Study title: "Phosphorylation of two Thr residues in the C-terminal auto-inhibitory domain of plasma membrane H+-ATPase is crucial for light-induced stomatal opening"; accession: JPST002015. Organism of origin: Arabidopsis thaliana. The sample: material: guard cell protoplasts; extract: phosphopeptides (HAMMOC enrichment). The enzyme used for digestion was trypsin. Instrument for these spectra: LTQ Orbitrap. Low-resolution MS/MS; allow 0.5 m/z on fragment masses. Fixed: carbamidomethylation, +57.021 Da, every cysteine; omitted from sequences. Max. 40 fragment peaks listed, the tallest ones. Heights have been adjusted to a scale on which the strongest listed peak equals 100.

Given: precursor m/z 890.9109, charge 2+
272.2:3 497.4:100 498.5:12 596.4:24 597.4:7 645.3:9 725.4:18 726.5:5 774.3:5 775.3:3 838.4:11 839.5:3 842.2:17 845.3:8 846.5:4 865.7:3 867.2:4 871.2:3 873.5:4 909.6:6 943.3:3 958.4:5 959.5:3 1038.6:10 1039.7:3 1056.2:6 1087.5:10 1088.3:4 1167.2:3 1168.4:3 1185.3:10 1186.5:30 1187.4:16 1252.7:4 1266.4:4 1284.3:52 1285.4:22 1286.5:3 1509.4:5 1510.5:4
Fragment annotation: 272.2 [y2+ +PR], 497.4 [y5+ +PGA], 596.4 [y6+ +V], 725.4 [y7+ +E], 838.4 [y8+ +L], 909.6 [y9+ +A], 1038.6 [y10+ +E], 1252.7 [y12+ +DV], 943.3 [b8+], 1056.2 [b9+ +L], 1185.3 [b10+ +E], 1284.3 [b11+ +V], 645.3 [b6-H3PO4+], 774.3 [b7-H3PO4+], 845.3 [b8-H3PO4+], 958.4 [b9-H3PO4+], 1087.5 [b10-H3PO4+], 1168.4 [b10-NH3+], 1186.5 [b11-H3PO4+], 1266.4 [b11-H2O+], 842.2 [precursor-H3PO4++], 498.5 [y5+ 13C], 597.4 [y6+ 13C], 726.5 [y7+ 13C], 839.5 [y8+ 13C], 846.5 [b8-H3PO4+ 13C], 959.5 [b9-H3PO4+ 13C], 1039.7 [y10+ 13C], 1088.3 [b10-H3PO4+ 13C], 1187.4 [b11-H3PO4+ 13C], 1285.4 [b11+ 13C]
Top hit: VDS(+79.97)FDVEALEVPGAPR
Match confidence: almost certain, 99%
Close rivals: none found
Error: -0.4 ppm | Matched intensity: 93% | Bond coverage: 8 of 15